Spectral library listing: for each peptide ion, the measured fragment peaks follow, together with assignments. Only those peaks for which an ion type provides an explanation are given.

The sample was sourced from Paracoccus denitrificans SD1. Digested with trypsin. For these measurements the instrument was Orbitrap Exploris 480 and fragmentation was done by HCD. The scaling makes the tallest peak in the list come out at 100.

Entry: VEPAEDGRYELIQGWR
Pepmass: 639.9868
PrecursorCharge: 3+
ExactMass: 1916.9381
mz: [136.076, 141.102, 158.092, 159.091, 169.097, 175.119, 201.123, 229.118, 242.149, 298.139, 401.191, 413.168, 418.218, 546.277, 563.950, 630.825, 659.362, 696.851, 752.371, 761.374, 772.445, 787.895, 788.390, 796.893, 836.418, 836.902, 845.420, 909.936, 1064.553]
height: [8, 11, 1, 1, 9, 9, 37, 20, 1, 1, 1, 2, 4, 10, 35, 2, 3, 15, 1, 31, 4, 1, 2, 50, 4, 4, 100, 1, 1]
annotation: ["imm. Y", "internal-PA-CO", "y1-NH3", "imm. W", "internal-PA", "y1", "a2", "b2", "internal-IQ", "internal-EPA", "y3-NH3", "internal-PAED", "y3", "y4", "y14+++", "y10-NH3++", "y5", "y11++", "y12-H2O++", "y12++", "y6", "y13-H2O++", "y13-H2O++ isotope", "y13++", "y14-H2O++", "y14-NH3++", "y14++", "y15++", "y8"]
Confidence in the match: 0.99

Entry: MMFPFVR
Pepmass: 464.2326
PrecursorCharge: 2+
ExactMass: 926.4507
mz: [70.066, 72.082, 104.053, 120.081, 158.092, 175.119, 217.133, 235.093, 245.128, 247.145, 251.121, 257.160, 259.658, 263.088, 274.188, 279.116, 333.193, 344.196, 392.194, 404.229, 410.157, 421.256, 501.282, 518.308, 648.352, 665.376, 796.417]
height: [10, 2, 76, 39, 1, 22, 7, 90, 10, 1, 6, 3, 33, 50, 3, 1, 7, 3, 2, 2, 3, 12, 10, 100, 6, 85, 30]
annotation: ["imm. P", "imm. V", "imm. M", "imm. F", "y1-NH3", "y1", "internal-FP-CO", "a2", "internal-FP", "internal-FV", "internal-MF-CO", "y2-NH3", "y4++", "b2", "y2", "internal-MF", "y5++", "internal-PFV", "internal-FPF", "y3-NH3", "b3", "y3", "y4-NH3", "y4", "y5-NH3", "y5", "y6"]
Confidence in the match: 0.99

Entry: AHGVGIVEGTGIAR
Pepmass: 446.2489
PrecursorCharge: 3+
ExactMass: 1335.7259
mz: [102.055, 110.072, 112.087, 158.092, 175.119, 209.103, 214.120, 216.097, 246.156, 266.125, 278.664, 337.198, 359.241, 365.194, 416.261, 422.214, 507.303, 517.308, 535.299, 556.319, 574.331, 606.370, 634.367, 685.362, 703.373, 784.427]
height: [45, 15, 4, 5, 38, 21, 4, 3, 33, 11, 14, 4, 10, 10, 46, 31, 25, 21, 100, 23, 75, 6, 29, 42, 51, 5]
annotation: ["imm. E", "imm. H", "imm. R-NH3", "y1-NH3", "y1", "b2", "internal-GVG", "internal-GTG", "y2", "b3", "y6-H2O++", "a4", "y3", "b4", "y4", "b5", "a6", "y5", "b6", "y6-H2O", "y6", "a7", "b7", "y7-H2O", "y7", "y8-H2O"]
Confidence in the match: 0.99